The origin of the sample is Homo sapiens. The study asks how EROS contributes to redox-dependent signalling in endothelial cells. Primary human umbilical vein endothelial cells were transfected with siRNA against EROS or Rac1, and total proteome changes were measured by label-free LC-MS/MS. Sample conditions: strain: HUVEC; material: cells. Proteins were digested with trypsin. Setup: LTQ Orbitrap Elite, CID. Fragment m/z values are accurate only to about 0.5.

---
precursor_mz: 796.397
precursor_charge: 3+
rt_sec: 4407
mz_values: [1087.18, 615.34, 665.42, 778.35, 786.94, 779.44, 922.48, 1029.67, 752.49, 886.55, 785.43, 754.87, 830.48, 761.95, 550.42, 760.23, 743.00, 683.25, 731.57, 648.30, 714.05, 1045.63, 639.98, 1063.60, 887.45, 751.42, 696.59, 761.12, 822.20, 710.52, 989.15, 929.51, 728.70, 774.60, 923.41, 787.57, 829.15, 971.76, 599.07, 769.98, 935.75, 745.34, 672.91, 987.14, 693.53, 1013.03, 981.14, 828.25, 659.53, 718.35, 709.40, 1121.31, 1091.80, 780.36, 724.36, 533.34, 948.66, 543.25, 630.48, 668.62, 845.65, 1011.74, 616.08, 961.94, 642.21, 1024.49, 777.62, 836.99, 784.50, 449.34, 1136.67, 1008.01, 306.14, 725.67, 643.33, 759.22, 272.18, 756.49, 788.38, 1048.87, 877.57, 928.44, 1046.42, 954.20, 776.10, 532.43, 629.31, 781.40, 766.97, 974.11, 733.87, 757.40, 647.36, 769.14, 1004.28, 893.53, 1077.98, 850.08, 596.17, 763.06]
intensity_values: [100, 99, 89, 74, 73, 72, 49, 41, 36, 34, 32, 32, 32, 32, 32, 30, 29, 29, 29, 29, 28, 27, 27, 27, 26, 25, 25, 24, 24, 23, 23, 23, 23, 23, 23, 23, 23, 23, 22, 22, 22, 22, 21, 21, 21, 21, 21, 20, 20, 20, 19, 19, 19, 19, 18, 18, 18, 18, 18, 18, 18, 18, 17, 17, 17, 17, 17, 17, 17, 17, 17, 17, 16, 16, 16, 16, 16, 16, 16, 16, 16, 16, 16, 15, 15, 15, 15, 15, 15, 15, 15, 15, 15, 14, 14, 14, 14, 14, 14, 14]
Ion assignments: 615.34 -> y5 | 922.48 -> y16²⁺ | 886.55 -> b16²⁺ | 785.43 -> y7 | 830.48 -> y14²⁺ | 1045.63 -> y9 | 709.40 -> b7-H2O | 543.25 -> b5 | 836.99 -> b15²⁺
Suggested sequence: TLDNVAIVEEEKMEAVPDVER with an M+1 precursor
Match confidence: 50%
Close rivals: TLDN[Deamidated]VAIVEEEKMEAVPDVER (confidence 20%)
Neutral mass: 2386.169 Da (M+1 peak)